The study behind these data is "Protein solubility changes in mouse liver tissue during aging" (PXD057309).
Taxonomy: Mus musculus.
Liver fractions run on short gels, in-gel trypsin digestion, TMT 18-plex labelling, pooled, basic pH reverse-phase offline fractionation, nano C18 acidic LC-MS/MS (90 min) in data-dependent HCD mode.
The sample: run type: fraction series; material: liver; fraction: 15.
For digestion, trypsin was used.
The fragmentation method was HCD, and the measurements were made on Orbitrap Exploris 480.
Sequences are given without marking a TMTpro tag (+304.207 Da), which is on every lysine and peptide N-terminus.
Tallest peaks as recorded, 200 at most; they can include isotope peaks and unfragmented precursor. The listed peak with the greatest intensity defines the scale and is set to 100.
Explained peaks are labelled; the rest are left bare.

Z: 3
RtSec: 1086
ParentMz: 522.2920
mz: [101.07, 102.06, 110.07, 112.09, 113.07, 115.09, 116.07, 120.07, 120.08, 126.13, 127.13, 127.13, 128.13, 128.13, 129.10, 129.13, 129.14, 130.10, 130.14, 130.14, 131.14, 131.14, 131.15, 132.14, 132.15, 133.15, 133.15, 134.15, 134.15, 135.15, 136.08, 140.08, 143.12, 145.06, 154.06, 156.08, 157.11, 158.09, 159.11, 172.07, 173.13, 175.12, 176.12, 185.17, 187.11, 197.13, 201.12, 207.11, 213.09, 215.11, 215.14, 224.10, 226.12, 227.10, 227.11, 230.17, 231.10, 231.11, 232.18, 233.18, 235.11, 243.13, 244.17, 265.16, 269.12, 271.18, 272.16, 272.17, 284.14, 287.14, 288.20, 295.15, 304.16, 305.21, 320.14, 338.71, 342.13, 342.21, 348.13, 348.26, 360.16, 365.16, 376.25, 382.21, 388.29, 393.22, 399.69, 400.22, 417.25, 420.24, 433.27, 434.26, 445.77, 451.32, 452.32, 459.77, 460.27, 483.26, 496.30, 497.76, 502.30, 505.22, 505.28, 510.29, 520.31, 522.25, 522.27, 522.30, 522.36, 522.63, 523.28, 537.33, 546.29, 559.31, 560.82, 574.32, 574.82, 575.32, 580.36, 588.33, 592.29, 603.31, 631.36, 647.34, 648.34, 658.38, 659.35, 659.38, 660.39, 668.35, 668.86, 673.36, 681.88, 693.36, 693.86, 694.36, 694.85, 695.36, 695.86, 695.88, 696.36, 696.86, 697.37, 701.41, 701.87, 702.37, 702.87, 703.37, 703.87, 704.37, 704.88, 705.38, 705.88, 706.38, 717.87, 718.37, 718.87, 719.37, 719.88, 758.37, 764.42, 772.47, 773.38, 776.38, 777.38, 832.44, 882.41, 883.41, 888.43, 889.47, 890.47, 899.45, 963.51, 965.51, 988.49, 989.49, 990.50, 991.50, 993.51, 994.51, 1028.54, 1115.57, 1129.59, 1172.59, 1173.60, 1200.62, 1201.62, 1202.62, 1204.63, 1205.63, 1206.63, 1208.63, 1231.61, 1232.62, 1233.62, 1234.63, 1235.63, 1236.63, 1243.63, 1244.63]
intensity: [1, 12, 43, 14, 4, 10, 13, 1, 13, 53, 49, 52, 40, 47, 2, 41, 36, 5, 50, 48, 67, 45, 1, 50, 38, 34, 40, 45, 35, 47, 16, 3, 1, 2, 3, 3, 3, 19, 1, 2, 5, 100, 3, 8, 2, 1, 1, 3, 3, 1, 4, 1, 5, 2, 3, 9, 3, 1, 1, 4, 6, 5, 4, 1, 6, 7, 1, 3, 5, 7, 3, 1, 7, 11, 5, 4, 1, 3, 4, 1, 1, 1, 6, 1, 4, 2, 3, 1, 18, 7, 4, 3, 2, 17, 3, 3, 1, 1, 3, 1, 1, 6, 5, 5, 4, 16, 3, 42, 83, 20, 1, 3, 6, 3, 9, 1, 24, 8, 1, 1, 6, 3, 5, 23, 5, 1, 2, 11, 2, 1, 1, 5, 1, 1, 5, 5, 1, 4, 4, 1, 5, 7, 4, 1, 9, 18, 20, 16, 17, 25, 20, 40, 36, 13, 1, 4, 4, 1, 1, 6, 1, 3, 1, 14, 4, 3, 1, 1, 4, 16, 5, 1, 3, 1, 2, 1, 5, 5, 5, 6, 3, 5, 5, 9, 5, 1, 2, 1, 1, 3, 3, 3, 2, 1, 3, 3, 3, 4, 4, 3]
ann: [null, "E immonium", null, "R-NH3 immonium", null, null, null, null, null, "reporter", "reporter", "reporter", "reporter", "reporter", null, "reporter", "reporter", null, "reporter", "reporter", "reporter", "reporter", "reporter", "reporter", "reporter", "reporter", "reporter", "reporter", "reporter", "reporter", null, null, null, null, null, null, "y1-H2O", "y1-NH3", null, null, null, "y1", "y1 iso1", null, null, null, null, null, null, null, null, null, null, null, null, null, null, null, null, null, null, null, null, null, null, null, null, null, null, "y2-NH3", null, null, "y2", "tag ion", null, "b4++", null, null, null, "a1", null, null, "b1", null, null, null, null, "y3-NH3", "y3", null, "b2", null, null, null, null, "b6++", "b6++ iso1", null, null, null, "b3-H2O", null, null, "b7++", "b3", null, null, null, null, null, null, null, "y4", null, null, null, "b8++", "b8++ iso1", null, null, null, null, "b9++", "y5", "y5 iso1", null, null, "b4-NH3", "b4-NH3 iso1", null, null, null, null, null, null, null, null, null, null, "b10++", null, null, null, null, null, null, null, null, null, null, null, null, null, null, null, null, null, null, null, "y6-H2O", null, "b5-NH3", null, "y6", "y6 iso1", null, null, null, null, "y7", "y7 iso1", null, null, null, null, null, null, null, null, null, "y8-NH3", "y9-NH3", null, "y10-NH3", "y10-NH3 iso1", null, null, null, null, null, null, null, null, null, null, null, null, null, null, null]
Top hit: AGSRLETEIER (confident)
Modified residues: only the fixed ones
Molecular formula: C59[13C]7H114N18[15N]2O23
Explained intensity: 58%
Source protein: Tetratricopeptide repeat protein 7B (Ttc7b, E9Q6P5)
Species: Mus musculus